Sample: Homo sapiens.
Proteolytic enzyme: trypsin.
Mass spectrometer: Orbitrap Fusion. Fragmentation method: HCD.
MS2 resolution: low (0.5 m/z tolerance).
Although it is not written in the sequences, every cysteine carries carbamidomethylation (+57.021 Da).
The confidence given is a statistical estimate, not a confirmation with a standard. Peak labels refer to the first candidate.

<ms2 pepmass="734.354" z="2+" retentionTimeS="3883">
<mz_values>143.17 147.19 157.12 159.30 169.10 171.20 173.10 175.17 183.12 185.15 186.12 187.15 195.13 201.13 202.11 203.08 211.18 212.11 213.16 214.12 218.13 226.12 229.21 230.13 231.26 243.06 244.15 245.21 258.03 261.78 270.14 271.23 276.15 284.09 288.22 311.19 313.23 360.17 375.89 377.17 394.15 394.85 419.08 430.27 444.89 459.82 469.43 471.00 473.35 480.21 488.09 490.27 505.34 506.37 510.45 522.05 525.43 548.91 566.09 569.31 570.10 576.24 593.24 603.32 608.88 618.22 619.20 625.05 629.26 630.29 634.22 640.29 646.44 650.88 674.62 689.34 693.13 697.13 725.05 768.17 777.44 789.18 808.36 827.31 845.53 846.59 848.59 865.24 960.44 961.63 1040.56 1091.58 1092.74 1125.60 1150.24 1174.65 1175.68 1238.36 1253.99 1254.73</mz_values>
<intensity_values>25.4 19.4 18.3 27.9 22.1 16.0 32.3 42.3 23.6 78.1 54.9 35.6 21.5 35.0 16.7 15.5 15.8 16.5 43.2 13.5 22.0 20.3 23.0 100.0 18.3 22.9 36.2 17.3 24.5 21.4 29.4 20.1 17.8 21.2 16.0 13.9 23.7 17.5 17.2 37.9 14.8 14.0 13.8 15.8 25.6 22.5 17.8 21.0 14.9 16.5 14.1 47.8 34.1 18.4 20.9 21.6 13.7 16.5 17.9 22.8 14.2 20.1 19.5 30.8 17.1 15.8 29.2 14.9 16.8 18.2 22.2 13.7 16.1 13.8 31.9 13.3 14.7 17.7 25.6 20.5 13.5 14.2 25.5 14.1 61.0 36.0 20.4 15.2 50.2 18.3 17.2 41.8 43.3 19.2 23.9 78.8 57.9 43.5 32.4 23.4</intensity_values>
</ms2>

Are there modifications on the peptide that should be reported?
Yes. Mods: oxidation on M3.

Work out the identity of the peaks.
175.17 (y1); 288.22 (y2); 490.27 (y4); 603.32 (y5); 845.53 (y7); 960.44 (y8); 1091.58 (y9); 230.13 (b2); 377.17 (b3); 157.12 (y1-H2O); 212.11 (b2-H2O); 213.16 (b2-NH3); 360.17 (b3-NH3); 480.21 (a4); 846.59 (y7 isotope); 961.63 (y8 isotope)

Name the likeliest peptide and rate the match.
TQM(ox)MDLELAMLR
Estimated probability: 0.99

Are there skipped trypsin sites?
Zero missed sites.

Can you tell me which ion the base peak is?
The ion observed at m/z 230.13 is b2. It represents the first 2 residues (TQ), charge 1+.

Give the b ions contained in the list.
b2 and b3.